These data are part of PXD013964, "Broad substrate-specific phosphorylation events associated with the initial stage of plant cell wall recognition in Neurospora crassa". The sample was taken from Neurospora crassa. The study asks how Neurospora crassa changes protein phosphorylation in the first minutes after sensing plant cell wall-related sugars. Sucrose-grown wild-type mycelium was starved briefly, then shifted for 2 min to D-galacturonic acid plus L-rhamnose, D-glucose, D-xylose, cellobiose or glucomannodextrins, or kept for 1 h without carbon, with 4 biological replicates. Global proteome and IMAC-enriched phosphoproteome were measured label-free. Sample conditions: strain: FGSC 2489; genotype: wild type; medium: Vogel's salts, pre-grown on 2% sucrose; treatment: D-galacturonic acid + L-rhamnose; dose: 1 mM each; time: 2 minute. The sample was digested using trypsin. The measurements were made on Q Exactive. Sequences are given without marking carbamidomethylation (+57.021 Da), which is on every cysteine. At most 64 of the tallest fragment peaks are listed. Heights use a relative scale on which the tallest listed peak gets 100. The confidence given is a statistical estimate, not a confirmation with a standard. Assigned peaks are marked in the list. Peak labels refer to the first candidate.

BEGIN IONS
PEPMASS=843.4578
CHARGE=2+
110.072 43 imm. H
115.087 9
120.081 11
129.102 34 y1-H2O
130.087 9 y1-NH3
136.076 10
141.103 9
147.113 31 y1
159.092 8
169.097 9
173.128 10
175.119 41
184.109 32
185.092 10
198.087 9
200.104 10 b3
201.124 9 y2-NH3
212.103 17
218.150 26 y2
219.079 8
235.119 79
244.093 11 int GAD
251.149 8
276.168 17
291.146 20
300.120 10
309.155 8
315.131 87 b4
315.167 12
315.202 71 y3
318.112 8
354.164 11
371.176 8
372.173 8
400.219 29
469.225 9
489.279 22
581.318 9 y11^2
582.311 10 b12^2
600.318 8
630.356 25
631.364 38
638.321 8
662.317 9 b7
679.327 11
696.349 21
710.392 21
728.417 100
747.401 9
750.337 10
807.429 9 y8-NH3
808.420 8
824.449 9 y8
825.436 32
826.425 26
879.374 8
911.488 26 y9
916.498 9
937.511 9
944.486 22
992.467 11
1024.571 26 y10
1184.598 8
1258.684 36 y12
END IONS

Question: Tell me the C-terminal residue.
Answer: Lysine (K).

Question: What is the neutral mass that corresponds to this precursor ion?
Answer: M = (m/z − 1.00728) × 2 = 1684.901 Da.

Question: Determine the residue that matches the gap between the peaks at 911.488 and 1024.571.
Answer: The observed gap, 113.083, agrees with the residue mass of leucine or isoleucine (L/I), 113.084.

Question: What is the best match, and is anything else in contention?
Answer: AGADIPHISLSTAHPAK 0.90

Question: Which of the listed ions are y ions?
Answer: y1, y2, y3, y8, y9, y10, y11 and y12.